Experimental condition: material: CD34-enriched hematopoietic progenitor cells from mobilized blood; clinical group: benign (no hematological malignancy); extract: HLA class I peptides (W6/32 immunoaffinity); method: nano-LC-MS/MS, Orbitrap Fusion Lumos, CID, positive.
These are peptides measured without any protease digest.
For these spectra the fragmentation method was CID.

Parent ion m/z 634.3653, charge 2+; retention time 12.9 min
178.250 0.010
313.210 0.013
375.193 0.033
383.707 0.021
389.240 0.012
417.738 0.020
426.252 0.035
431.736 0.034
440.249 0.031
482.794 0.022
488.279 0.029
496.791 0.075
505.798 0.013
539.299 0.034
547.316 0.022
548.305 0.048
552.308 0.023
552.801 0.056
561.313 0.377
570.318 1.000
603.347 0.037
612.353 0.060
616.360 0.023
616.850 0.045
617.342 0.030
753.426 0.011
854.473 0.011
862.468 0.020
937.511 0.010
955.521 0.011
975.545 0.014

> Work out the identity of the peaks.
{"b9++": 561.313, "b8++": 496.791, "b9-NH3++": 552.801, "b7-NH3++": 431.736, "b6-NH3++": 375.193, "b7++": 440.249, "b8-NH3++": 488.279, "b9-H2O++": 552.308, "b6++": 383.707, "b7-NH3": 862.468, "b8-NH3": 975.545, "b2": 313.210, "y3": 389.240, "y7": 854.473, "y6": 753.426, "y8": 955.521, "y8-H2O": 937.511}

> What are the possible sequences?
RRTTHNIIEK
Posterior probability: 0.99